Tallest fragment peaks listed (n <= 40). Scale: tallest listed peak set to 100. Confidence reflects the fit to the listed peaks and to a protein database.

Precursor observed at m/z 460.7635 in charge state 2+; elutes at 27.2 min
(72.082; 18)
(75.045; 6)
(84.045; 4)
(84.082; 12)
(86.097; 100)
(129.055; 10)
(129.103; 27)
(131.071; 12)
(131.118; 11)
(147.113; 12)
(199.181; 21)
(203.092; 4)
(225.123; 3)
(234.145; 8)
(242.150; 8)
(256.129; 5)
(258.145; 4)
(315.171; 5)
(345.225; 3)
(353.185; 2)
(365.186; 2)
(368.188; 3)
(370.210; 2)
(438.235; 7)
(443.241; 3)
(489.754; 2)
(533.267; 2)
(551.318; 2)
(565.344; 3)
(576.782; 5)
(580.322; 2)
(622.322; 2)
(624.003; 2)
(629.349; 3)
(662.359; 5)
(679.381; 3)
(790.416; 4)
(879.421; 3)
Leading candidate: LQQIYQK
How sure: 95%
Could also be: -
Molecular formula: C42H69N11O12 | Explained intensity: 59% | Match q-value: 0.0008 | Protein: Transmembrane emp24 domain-containing protein, putative (PF3D7_0526900, A0A5K1K8K6) | Organism: Plasmodium falciparum | Neutral mass: 919.512 Da | Order not fixed by the main ion series: L1-Q2, Y5-Q6
Identified fragments: 147.113 -> y1+, 438.235 -> y3+, 551.318 -> y4+, 679.381 -> y5+, 242.150 -> b2+, 370.210 -> b3+, 129.103 -> y1-H2O+, 258.145 -> y2-NH3+, 662.359 -> y5-NH3+, 790.416 -> y6-NH3+, 225.123 -> b2-NH3+, 353.185 -> b3-NH3+, 84.045 -> imm(Q-NH3), 84.082 -> imm(K-NH3), 86.097 -> imm(L/I)

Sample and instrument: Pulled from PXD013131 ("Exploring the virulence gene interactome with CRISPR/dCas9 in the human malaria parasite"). The material is from Plasmodium falciparum 3D7. Formaldehyde cross-linked ring-stage parasites, nuclear chromatin sonicated, anti-HA immunoprecipitation of dCas9-3HA, on-bead trypsin/LysC digestion, C18 StageTip desalting; nanoLC-MS/MS data-dependent label-free on Q Exactive HF-X. Sample details: strain: 3D7. The peptides come from proteins digested with trypsin. Instrument and fragmentation method: Q Exactive HF-X, HCD.